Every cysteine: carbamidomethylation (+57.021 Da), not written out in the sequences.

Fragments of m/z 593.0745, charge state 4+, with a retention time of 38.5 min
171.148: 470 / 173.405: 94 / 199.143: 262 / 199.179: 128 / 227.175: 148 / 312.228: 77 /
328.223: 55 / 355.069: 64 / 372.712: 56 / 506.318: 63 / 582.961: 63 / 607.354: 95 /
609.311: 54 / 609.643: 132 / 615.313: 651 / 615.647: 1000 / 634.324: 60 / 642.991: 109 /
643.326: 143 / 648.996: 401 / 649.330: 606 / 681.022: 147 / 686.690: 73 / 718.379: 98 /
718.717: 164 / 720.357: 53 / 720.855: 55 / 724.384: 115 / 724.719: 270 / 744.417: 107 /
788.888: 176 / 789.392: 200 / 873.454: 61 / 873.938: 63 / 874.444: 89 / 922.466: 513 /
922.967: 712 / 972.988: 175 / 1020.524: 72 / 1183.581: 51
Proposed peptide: VVLLTPGIHNAAYFEHTFLAR
Match confidence: very high
Could also be: n/a
Elemental formula: C112H169N29O28
Theoretical neutral mass: 2368.2692 Da
Intensity explained: 86%
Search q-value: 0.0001
Protein's organism: Ferrimicrobium acidiphilum
Order not fixed by the main ion series: G7-I8, N10-A12, T17-R21
Labelled peaks: y16³⁺ iso1 at 615.647, y16²⁺ iso1 at 922.967, y16³⁺ at 615.313, y17³⁺ iso1 at 649.330, y16²⁺ at 922.466, a2 at 171.148, y17³⁺ at 648.996, y19³⁺ iso1 at 724.719, b2 at 199.143, y13²⁺ iso1 at 789.392, y13²⁺ at 788.888, y17²⁺ at 972.988, LL internal at 227.175, LL-CO internal at 199.179, y19³⁺ at 724.384, y6 at 744.417, y5 at 607.354, y15²⁺ iso1 at 874.444, b3 at 312.228, y18³⁺ at 686.690, y8 at 1020.524, y15²⁺ at 873.938, y15³⁺ at 582.961, y7 at 873.454, y6²⁺ at 372.712, y12²⁺ iso1 at 720.855, LLT internal at 328.223, y12²⁺ at 720.357, y9 at 1183.581

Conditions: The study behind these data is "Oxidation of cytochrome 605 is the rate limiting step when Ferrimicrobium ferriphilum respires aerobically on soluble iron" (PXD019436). Species of origin: Ferrimicrobium acidiphilum DSM 19497. Experimental condition: strain: DSM 19497; material: cells. The protease used was trypsin. Acquired on Orbitrap Fusion with HCD.